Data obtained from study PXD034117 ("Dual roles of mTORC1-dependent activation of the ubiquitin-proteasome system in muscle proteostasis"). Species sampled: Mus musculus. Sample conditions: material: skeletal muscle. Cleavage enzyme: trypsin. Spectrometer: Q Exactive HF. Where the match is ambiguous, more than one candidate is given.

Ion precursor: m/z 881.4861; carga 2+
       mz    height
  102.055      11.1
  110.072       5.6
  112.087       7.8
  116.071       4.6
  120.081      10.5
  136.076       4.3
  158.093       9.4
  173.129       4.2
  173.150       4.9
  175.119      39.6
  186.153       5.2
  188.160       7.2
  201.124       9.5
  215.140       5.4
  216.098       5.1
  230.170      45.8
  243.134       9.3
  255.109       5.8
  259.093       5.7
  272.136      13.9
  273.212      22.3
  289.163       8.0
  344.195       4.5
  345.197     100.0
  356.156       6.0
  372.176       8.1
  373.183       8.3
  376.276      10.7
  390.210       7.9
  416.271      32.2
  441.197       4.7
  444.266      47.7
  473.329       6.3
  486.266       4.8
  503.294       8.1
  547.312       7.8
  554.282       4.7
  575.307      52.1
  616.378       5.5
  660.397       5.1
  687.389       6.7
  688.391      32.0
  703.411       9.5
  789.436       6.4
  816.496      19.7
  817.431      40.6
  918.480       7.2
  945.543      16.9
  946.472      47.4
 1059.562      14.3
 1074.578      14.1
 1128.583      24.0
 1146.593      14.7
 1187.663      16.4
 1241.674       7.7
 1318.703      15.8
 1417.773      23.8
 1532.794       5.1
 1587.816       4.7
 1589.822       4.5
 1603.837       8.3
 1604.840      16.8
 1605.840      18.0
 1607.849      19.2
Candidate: [TMT6plex]-DVMLEELSLLTNR
Reliability: 99%
Other contenders: none close
Modified residues: a TMT 6/10/11-plex tag on the N-terminus | Precursor mass error: +1.8 ppm | Share of listed intensity explained: 80% | Cleavages seen: 12 of 12 | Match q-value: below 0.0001 | Taxon: Mus musculus
Matched peaks: [(345.20, "b1"), (575.31, "b3"), (444.27, "b2"), (946.47, "b6"), (230.17, "whole tag"), (817.43, "b5"), (175.12, "y1"), (416.27, "a2"), (688.39, "b4"), (1128.58, "b8-18"), (1417.77, "y12"), (816.50, "y7"), (945.54, "y8"), (1187.66, "y10"), (1318.70, "y11"), (1146.59, "b8"), (1059.56, "b7"), (1074.58, "y9"), (272.14, "y2-17"), (102.06, "Imm-E"), (201.12, "int LS"), (703.41, "y6"), (158.09, "y1-17"), (243.13, "int LE"), (373.18, "y3-17"), (372.18, "int LEE"), (503.29, "y4"), (289.16, "y2"), (390.21, "y3"), (112.09, "Imm-R-17"), (547.31, "a3"), (1241.67, "b9-18"), (918.48, "a6"), (789.44, "a5"), (259.09, "int EE"), (616.38, "y5"), (215.14, "int LT"), (660.40, "a4"), (216.10, "int TN"), (486.27, "y4-17"), (173.13, "int LS-28")]